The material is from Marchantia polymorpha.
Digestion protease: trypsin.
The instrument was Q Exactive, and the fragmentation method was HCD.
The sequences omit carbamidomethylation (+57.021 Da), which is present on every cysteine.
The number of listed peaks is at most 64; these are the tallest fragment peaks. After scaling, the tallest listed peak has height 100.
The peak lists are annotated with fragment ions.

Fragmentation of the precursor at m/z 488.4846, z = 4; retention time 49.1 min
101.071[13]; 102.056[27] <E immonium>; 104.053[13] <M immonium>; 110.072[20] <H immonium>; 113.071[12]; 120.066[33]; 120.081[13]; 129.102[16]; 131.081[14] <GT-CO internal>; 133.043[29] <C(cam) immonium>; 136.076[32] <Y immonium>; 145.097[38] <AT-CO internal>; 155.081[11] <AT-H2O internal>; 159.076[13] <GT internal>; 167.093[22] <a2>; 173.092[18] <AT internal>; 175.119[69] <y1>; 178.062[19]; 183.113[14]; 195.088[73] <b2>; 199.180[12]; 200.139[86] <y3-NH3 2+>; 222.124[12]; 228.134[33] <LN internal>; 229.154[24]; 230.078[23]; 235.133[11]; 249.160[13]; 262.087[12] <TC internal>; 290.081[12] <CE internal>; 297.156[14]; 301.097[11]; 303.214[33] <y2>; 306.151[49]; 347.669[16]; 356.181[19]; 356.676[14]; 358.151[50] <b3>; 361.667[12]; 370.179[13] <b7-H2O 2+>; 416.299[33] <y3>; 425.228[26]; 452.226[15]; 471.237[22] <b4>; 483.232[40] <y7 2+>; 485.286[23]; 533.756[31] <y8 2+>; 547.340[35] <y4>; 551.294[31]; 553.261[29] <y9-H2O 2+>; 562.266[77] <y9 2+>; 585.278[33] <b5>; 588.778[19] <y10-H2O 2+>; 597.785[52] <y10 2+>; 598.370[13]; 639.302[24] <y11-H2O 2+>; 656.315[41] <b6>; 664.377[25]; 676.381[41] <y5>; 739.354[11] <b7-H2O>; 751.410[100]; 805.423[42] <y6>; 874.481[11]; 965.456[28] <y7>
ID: GHYLNATAGTCEEMLKR (0.99)
Modifications: only the fixed ones
Formula: C81H131N25O27S2
Theoretical neutral mass: 1949.9088 Da
Precursor mass error: +0.3 ppm
Intensity explained: 66%
Protein match: Ribulose bisphosphate carboxylase large chain (rbcL, P06292)
Species: Marchantia polymorpha
Residues whose order the peaks leave open: G1-H2